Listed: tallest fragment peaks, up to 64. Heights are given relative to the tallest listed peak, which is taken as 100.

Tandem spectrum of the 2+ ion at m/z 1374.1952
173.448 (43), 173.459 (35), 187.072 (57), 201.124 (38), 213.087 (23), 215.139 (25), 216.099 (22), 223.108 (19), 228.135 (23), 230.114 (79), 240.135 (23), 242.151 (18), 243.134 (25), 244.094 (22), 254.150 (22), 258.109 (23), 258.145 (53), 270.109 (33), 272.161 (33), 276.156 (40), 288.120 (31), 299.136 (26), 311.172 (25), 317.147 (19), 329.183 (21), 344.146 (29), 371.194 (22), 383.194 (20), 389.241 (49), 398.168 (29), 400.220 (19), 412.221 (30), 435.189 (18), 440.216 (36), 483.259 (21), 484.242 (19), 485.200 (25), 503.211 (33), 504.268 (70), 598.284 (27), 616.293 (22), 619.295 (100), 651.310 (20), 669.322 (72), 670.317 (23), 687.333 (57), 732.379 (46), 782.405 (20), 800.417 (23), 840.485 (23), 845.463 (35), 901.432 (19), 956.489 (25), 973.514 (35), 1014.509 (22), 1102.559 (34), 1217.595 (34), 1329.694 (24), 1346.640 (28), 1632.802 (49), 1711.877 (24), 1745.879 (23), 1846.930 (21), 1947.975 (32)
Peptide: GETQSLAITTLGTKEDEQLIDDLEK
How sure: 0.99
Modifications: none; Formula: C116H195N29O47; Calculated monoisotopic mass: 2746.3760 Da; Error: -0.1 ppm; Backbone bonds with an ion: 19 of 24; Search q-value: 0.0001; Protein: Polyribonucleotide nucleotidyltransferase (pnp, Q8RIA1); Location: 359-383; Organism: Fusobacterium nucleatum; Order taken from the database: G1-E2, Q4-S5, G12-K14, E24-K25
Annotated peaks: y_5 = 619.30; int(TQ) = 230.11; b_7-H2O = 669.32; y_4 = 504.27; b_2 = 187.07; b_7 = 687.33; y_2-H2O = 258.15; y_3 = 389.24; y_14 = 1632.80; y_6 = 732.38; y_2 = 276.16; int(SL) = 201.12; y_7 = 845.46; y_8 = 973.51; y_9 = 1102.56; y_10 = 1217.60; b_5 = 503.21; b_3-H2O = 270.11; int(SLA) = 272.16; y_17 = 1947.98; b_3 = 288.12; b_4-H2O = 398.17; int(IDD) = 344.15; y_11 = 1346.64; b_6-H2O = 598.28; int(TQS-H2O) = 299.14; int(IT) = 215.14; y_8-NH3 = 956.49; int(QSL-H2O) = 311.17; b_5-H2O = 485.20; int(LE) = 243.13; b_8 = 800.42; int(EQ) = 258.11; y_15 = 1745.88; int(SLA-H2O) = 254.15; b_6 = 616.29; int(QS) = 216.10; int(EQL) = 371.19; y_16 = 1846.93; int(QSL) = 329.18; b_8-H2O = 782.41; int(TQS) = 317.15; int(QSLA) = 400.22; int(QL) = 242.15

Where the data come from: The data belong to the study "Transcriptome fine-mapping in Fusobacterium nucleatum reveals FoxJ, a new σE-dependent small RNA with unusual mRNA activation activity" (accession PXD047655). The sample is from Fusobacterium nucleatum subsp. nucleatum ATCC 23726. Sample conditions: strain: ATCC 23726; material: cells; genome: NZ_CP028109.1. Proteins were cut into peptides with trypsin. Mass spectrometer: Orbitrap Fusion. Fragmentation method: HCD.